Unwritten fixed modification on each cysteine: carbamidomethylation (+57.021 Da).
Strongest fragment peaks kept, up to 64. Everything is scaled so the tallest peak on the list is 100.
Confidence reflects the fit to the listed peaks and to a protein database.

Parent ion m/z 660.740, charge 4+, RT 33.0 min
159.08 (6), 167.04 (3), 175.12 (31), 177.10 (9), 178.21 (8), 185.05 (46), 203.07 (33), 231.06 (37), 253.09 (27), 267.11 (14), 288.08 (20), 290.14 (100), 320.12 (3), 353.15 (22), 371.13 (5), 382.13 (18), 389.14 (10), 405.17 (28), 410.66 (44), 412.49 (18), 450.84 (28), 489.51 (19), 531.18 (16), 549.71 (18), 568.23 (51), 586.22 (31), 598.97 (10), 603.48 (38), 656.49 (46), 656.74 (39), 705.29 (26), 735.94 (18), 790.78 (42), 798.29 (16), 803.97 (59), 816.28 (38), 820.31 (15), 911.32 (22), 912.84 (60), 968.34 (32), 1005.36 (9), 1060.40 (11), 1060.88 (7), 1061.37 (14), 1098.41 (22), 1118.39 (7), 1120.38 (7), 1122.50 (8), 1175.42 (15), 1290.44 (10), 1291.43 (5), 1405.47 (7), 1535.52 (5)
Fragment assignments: 175.12 (y1 +R) | 290.14 (y2 +D) | 405.17 (y3 +D) | 568.23 (y4 +Y) | 705.29 (y5 +H) | 353.15 (y5(2+)) | 820.31 (y6 +D) | 410.66 (y6(2+)) | 1098.41 (y8 +YD) | 549.71 (y8(2+)) | 412.49 (y9(3+) +H) | 450.84 (y10(3+) +D) | 790.78 (y12(2+) +DD) | 912.84 (y14(2+) +PF) | 735.94 (y17(3+) +DHE) | 803.97 (y19(3+) +GF) | 231.06 (b2 +DD) | 288.08 (b3 +G) | 816.28 (b7) | 1060.40 (b9 +PF) | 1175.42 (b10 +D) | 1290.44 (b11 +D) | 1405.47 (b12 +D) | 1118.39 (b18(2+)) | 203.07 (a2) | 656.49 (precursor-NH3(4+)) | 253.09 (int DH) | 267.11 (int HE) | 320.12 (int DGF) | 382.13 (int DHE) | 531.18 (int DDHY) | 656.74 (precursor-NH3(4+) M+1)
Call: DDGFDHEPFDDDHYDDHYDDR
Confidence in the match: near certain, 99%
Runners-up: none found
Calculated monoisotopic mass: 2638.9381 Da | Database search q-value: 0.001 | Order not fixed by the main ion series: D5-E7, P8-F9, Y14-D15

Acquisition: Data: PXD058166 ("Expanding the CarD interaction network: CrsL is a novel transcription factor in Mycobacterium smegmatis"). Organism of origin: Mycolicibacterium smegmatis. Sample details: material: cells; genotype: ApeB-FLAG; treatment: anhydrotetracycline induction; dose: 10 ng/mL anhydrotetracycline; time: stationary phase (24 h); medium: Middlebrook 7H9 with 0.2% glycerol and 0.05% Tween 80; extract: anti-FLAG immunoprecipitation eluate. Digestion enzyme: trypsin. The measurements used Orbitrap Fusion Lumos as the mass spectrometer and HCD for fragmentation.